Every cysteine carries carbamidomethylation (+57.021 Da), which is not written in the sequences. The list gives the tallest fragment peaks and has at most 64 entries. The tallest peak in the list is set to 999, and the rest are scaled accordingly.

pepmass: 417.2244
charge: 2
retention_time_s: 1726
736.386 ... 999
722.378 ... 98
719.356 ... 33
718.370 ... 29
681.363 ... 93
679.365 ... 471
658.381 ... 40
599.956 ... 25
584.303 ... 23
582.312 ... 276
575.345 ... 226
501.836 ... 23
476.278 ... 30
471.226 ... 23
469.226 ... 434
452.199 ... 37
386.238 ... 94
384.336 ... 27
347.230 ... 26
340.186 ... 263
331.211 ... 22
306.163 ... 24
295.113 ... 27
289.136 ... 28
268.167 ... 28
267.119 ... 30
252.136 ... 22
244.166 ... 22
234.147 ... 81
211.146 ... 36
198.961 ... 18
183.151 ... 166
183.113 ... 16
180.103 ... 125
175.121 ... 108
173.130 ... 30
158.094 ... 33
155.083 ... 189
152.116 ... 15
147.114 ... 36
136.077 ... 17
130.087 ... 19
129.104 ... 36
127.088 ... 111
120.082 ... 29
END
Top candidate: PGPIYMR
Estimated confidence: almost certain, 99%
Also possible: -
Mods: none | Molecular formula: C38H60N10O9S | Calculated mass: 832.4265 Da | Bonds covered: 6 of 6 | Protein: Leucine-rich repeat-containing protein 42 (LRRC42, Q9Y546) | Residues whose order the peaks leave open: none
Interpreted peaks: 736.386 -> y(6); 679.365 -> y(5); 469.226 -> y(3); 582.312 -> y(4); 340.186 -> y(5)(2+); 155.083 -> b(2); 183.151 -> int(PI-CO); 127.088 -> a(2); 175.121 -> y(1); 452.199 -> y(3)-NH3; 211.146 -> int(PI); 158.094 -> y(1)-NH3; 719.356 -> y(6)-NH3; 267.119 -> int(YM-CO); 268.167 -> int(GPI); 289.136 -> y(2)-NH3; 295.113 -> int(YM); 306.163 -> y(2); 252.136 -> b(3); 136.077 -> immonium Y

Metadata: Species of origin: Homo sapiens. Fragmentation technique: HCD.